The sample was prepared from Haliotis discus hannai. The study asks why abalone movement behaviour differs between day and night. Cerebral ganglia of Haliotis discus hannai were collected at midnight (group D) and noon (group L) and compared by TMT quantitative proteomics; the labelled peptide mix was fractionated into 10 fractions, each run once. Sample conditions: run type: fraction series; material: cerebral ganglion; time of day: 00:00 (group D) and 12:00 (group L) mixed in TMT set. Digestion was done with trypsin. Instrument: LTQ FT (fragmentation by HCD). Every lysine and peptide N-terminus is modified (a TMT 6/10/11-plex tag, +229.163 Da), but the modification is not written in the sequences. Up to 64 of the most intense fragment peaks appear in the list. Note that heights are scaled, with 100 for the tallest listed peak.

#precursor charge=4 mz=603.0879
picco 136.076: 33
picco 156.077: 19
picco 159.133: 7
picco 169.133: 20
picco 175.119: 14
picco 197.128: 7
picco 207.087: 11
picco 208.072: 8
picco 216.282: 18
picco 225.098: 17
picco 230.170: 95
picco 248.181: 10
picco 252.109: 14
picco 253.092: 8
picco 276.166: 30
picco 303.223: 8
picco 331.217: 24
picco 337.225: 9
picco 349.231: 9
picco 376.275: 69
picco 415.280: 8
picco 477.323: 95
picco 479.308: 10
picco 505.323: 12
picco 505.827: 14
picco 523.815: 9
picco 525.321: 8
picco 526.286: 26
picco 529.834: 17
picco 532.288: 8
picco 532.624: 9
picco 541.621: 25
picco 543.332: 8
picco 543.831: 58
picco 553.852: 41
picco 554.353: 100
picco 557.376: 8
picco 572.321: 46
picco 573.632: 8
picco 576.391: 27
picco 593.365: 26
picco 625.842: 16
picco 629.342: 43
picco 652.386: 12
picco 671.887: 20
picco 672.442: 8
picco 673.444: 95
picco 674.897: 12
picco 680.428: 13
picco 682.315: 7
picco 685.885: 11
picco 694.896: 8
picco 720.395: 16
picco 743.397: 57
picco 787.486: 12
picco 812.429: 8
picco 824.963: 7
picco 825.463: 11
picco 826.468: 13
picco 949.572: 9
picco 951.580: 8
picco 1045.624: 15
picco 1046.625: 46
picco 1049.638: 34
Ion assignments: 376.275: y1; 477.323: y2; 576.391: y3; 673.444: y4; 337.225: y4^2; 787.486: y5; 331.217: b1; 349.231: b4^2; 572.321: b8^2; 629.342: b9^2; 685.885: b10^2; 743.397: b11^2; 541.621: b12^3; 680.428: b4-NH3; 303.223: a1; 230.170: cleaved tag
Peptide matches: {"TPLRPFSDNIN(deam)HNPVTK": "very high, 98%"}
Modified residues: deamidation on N11; Molecular formula: C102[13C]8H175N27[15N]2O31; Calculated mass: 2408.3218 Da; Explained intensity: 43%